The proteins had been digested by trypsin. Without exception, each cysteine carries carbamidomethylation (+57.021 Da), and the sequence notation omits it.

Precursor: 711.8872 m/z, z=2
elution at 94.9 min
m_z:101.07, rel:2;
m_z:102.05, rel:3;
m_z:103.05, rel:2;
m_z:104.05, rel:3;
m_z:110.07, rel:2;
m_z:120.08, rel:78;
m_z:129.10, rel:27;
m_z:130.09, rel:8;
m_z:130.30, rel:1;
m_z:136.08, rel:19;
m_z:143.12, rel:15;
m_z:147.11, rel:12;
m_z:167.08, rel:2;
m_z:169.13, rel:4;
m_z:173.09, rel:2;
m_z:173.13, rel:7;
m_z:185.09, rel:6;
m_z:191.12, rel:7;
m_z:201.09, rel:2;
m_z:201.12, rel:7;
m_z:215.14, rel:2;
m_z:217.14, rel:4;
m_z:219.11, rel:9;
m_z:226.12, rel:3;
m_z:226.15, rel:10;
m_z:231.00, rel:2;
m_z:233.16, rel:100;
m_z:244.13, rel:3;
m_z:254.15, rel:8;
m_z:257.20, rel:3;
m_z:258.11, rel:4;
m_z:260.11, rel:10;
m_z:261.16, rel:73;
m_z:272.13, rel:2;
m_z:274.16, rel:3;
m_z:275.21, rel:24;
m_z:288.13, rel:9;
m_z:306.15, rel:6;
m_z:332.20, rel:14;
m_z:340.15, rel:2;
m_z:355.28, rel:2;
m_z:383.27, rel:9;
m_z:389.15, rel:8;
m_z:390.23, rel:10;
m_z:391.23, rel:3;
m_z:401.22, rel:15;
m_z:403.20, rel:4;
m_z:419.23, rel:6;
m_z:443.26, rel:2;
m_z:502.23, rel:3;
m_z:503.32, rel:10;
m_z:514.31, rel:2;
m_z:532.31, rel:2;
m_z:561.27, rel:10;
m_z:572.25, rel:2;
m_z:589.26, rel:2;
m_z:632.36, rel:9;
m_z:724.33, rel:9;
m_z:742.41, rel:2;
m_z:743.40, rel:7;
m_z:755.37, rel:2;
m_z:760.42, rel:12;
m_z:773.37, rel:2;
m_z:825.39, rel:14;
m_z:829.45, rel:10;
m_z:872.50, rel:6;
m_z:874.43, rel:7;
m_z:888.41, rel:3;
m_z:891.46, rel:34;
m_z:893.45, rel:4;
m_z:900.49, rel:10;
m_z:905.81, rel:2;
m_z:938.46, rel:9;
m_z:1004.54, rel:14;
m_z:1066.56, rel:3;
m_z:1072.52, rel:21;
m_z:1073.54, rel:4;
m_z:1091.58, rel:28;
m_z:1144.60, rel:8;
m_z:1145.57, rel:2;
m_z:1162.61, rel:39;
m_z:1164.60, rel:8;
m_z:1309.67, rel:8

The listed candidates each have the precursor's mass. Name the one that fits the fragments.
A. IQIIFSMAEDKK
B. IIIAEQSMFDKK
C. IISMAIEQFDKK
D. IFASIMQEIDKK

(D)

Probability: 99%
Annotated peaks: 233.16 = a2 | 120.08 = immonium F | 261.16 = b2 | 1162.61 = y10 | 891.46 = y7 | 1091.58 = y9 | 129.10 = y1-H2O | 275.21 = y2 | 401.22 = b4-H2O | 1004.54 = y8 | 332.20 = b3 | 147.11 = y1 | 760.42 = y6 | 390.23 = y3 | 260.11 = MQ internal | 503.32 = y4 | 219.11 = FA internal | 632.36 = y5 | 288.13 = FAS-H2O internal | 1144.60 = y10-H2O | 130.09 = y1-NH3 | 1309.67 = y11 | 389.15 = MQE internal | 173.13 = SI-CO internal | 743.40 = y6-NH3 | 874.43 = y7-NH3 | 201.12 = SI internal | 191.12 = FA-CO internal | 306.15 = FAS internal | 419.23 = b4 | 258.11 = QE internal | 502.23 = IMQE internal | 102.05 = immonium E | 244.13 = DK internal | 257.20 = y2-H2O | 104.05 = immonium M | 391.23 = a4 | 532.31 = b5 | 514.31 = b5-H2O | 742.41 = y6-H2O | 101.07 = immonium Q
Looks chimeric with: RLIPGYEAPSILTYSANNR, 3+, precursor 712.38. Ions: 383.27 = b3 | 403.20 = y3 | 561.27 = y5 | 724.33 = y6 | 825.39 = y7 | 829.45 = b7 | 900.49 = b8